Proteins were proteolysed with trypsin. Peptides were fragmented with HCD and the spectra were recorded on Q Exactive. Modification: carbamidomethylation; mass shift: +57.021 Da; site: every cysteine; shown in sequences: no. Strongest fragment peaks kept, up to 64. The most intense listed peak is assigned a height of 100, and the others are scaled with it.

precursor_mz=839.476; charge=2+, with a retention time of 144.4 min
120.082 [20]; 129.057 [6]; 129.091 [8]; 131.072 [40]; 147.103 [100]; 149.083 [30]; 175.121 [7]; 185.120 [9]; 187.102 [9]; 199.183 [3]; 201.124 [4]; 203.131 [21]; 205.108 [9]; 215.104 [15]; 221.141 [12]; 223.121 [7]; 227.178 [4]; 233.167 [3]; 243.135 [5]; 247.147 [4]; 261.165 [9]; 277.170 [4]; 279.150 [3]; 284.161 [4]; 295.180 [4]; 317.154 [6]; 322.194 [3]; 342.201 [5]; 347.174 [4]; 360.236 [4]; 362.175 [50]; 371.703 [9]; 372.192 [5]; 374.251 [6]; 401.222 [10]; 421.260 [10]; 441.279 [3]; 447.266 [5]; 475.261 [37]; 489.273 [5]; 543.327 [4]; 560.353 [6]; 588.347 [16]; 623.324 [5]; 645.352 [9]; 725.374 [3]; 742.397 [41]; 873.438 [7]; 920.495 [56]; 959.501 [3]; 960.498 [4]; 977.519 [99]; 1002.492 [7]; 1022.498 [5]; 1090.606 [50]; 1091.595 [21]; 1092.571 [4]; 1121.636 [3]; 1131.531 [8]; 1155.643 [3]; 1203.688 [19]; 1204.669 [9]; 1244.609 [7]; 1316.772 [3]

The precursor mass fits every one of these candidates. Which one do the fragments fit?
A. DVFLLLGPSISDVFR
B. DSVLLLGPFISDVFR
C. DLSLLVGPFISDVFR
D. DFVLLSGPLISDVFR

A, namely DVFLLLGPSISDVFR. Matched ions (b and y): 12 for A, 3 for B, 3 for C and 9 for D.

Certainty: 99%
Matched peaks:
mz,ion
120.082,imm F
175.121,y1
199.183,int LL-CO
201.124,int SI
215.104,b2
227.178,int LL
233.167,int FL-CO
247.147,int VF
261.165,int FL
322.194,y2
362.175,b3
374.251,int FLL
421.260,y3
447.266,a4
475.261,b4
560.353,a5
588.347,b5
623.324,y5
920.495,y8
959.501,y9-H2O
960.498,y9-NH3
977.519,y9
1090.606,y10
1203.688,y11
1316.772,y12